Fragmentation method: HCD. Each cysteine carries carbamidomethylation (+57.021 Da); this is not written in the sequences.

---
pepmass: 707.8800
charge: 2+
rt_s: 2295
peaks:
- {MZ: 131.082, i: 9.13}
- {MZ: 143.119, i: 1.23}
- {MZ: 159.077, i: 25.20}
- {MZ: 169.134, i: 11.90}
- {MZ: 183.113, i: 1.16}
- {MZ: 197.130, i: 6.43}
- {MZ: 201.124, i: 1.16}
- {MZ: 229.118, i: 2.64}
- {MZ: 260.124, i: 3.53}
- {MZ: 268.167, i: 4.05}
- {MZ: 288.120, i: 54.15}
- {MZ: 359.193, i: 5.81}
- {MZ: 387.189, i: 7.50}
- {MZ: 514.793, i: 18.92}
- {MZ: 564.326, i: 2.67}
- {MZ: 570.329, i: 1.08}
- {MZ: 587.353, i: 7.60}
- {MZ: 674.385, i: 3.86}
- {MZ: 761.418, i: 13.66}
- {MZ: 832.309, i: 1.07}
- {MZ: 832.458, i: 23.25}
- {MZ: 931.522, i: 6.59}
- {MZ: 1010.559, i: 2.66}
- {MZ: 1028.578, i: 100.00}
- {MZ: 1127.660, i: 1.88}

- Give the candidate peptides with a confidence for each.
  SAEVPVASSPITTR (very likely)

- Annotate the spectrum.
  a2+ 131.082; b2+ 159.077; VP-CO internal 169.134; VP internal 197.130; EV-CO internal 201.124; EV internal 229.118; a3+ 260.124; PVA internal 268.167; b3+ 288.120; a4+ 359.193; b4+ 387.189; y10++ 514.793; y11++ 564.326; y5-NH3+ 570.329; y5+ 587.353; y6+ 674.385; y7+ 761.418; y8+ 832.458; y9+ 931.522; y10-H2O+ 1010.559; y10+ 1028.578